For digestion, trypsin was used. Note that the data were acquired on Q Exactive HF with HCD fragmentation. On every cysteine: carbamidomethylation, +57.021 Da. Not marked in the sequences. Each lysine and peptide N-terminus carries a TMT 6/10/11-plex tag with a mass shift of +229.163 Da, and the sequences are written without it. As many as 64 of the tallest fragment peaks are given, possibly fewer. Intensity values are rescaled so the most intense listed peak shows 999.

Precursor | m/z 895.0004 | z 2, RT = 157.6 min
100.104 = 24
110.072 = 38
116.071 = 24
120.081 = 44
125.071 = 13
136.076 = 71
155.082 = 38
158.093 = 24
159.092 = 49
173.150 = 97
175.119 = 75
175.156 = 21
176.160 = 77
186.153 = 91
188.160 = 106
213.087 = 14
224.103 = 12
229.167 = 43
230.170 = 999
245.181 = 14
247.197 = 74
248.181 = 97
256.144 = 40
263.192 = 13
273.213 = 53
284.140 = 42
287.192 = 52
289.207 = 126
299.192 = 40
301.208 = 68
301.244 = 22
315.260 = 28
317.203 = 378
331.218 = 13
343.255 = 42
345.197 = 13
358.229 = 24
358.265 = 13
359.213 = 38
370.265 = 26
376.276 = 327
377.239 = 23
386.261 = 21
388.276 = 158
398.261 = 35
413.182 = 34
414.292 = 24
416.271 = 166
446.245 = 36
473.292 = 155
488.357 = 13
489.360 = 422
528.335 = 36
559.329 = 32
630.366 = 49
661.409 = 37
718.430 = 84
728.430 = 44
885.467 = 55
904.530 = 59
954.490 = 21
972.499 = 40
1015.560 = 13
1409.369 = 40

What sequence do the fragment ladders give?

The precursor is at m/z 895.0004, its charge is 2+, and its neutral mass is 1787.986 Da.

In the y series, reading runs from the C-terminus and begins at water plus a proton (19.018):
y1 376.276: +357.258 = K(+229.16)
y2 489.360: +113.084 = L/I
y4 661.409: +172.049 = possibly D + G (order not shown)
y5 718.430: +57.021 = G
y7 904.530: +186.100 = possibly S + V (order not shown)
Remaining mass between the last y ion and MH+: 884.46 = a gap that this step does not resolve

b series, read from the N-terminus, beginning at a proton (1.007):
b1 317.203: +316.196 = S with the terminal +229.16
b2 416.271: +99.068 = V
b3 473.292: +57.021 = G
b 885.467: +412.175 = a gap that this step does not resolve
b 972.499: +87.032 = S

b 972.499 plus y 718.430 differs from the neutral mass plus two protons by 99.07 = V

So far the sequence reads SVG[412.175 Da]SVG[172.049 Da]LK, with masses in place of the unread parts. Each L may be isoleucine.

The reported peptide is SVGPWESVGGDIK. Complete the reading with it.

- PWE: calculated 412.175, observed 412.175
- GD: calculated 172.048, observed 172.049
The whole peptide comes to 1787.982 Da, against 1787.986 measured.

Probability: 99%
Fragment annotation: 376.28 y1, 489.36 y2, 661.41 y4, 718.43 y5, 904.53 y7, 317.20 b1, 416.27 b2, 473.29 b3, 885.47 b6, 972.50 b7, 358.27 y1-H2O, 1015.56 y8-H2O, 398.26 b2-H2O, 954.49 b7-H2O, 289.21 a1, 388.28 a2, 155.08 int. GP, 256.14 int. PW-CO, 284.14 int. PW, 413.18 int. PWE, 159.09 imm(W), 230.17 cleaved tag